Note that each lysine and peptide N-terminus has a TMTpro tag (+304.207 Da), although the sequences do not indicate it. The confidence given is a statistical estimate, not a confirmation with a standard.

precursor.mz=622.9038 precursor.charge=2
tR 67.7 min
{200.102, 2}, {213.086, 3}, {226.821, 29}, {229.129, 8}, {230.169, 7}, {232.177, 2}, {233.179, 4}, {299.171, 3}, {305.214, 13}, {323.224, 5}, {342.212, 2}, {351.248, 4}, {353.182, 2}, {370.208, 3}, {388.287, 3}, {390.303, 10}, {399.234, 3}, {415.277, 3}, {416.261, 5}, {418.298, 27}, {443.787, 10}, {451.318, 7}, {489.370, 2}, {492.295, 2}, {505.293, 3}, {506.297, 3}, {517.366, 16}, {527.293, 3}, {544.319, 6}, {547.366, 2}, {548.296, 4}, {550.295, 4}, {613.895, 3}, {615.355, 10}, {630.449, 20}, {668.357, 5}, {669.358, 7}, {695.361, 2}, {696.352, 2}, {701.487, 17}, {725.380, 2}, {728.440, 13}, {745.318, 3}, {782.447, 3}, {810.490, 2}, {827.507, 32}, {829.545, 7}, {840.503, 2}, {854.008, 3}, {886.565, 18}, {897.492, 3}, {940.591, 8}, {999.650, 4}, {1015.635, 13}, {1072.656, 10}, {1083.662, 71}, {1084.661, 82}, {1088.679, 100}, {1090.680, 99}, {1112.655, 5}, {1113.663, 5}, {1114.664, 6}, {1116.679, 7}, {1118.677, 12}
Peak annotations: y4 416.26; y5 544.32; y6 615.36; y7 728.44; y8 827.51; b1 418.30; b2 517.37; b3 630.45; b4 701.49; b5 829.55; b6 886.57; b7 999.65; y2-NH3 229.13; y3-NH3 342.21; y4-NH3 399.23; y5-NH3 527.29; a1 390.30; a2 489.37; prec-H2O++ 613.90; QGL internal 299.17; LAQG internal 370.21; tag ion 305.21
Interpretation: IVLAQGLAR
Certainty: very strong
PTMs: only the fixed ones; Elemental formula: C50[13C]7H102N14[15N]2O14; Error: -0.5 ppm; Taxon: Bdellovibrio bacteriovorus; Precursor neutral mass: 1243.793 Da; Residues the ladder does not order: A8-R9

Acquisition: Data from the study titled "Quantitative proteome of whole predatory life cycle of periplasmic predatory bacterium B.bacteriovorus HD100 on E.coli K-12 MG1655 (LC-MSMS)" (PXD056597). The sample was taken from Bdellovibrio bacteriovorus HD100. Recorded for this sample: strain: HD100 and K-12 MG1655; material: cell pellet; genotype: wild type; medium: Ca/HEPES buffer. The enzyme used for digestion was trypsin. Instrument | Orbitrap Fusion Lumos.